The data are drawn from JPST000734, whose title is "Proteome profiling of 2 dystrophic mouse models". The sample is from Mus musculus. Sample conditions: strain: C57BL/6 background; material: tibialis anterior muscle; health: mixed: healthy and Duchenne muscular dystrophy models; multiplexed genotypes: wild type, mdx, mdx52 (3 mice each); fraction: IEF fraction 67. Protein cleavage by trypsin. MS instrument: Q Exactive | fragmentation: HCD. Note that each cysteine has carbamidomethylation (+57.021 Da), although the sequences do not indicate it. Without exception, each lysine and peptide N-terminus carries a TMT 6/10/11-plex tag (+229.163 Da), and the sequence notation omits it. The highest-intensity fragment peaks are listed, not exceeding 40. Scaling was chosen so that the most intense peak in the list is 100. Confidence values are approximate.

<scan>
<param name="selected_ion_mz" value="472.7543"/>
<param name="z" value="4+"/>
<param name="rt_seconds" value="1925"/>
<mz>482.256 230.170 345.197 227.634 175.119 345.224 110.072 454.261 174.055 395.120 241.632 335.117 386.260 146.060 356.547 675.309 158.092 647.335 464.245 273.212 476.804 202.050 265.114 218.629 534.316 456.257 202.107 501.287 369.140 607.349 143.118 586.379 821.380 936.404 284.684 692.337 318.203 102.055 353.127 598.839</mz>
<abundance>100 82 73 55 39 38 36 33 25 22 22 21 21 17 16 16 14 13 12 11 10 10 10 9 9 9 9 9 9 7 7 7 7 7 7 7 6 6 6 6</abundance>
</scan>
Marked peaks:
- 175.119: y1
- 345.224: y3
- 692.337: y5
- 821.380: y6
- 936.404: y7
- 647.335: y8 2+
- 345.197: b1
- 482.256: b2
- 241.632: b2 2+
- 476.804: b4 2+
- 318.203: b4 3+
- 534.316: b5 2+
- 356.547: b5 3+
- 598.839: b6 2+
- 158.092: y1-NH3
- 456.257: y4-H2O
- 675.309: y5-NH3
- 464.245: b2-H2O
- 454.261: a2
- 586.379: internal-IKD
- 102.055: imm E
- 110.072: imm H
- 230.170: tag ion
Match: DHIKDEW(+31.99)EGLR (fairly confident, 90%)
Modifications: dioxidation on W7 | Formula: C77[13C]8H132N20[15N]2O26 | Monoisotopic mass: 1886.9892 Da | Bonds covered: 8 of 10 | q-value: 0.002 | Species: Mus musculus | Neutral mass: 1886.988 Da | Order not fixed by the main ion series: W7-E8, G9-L10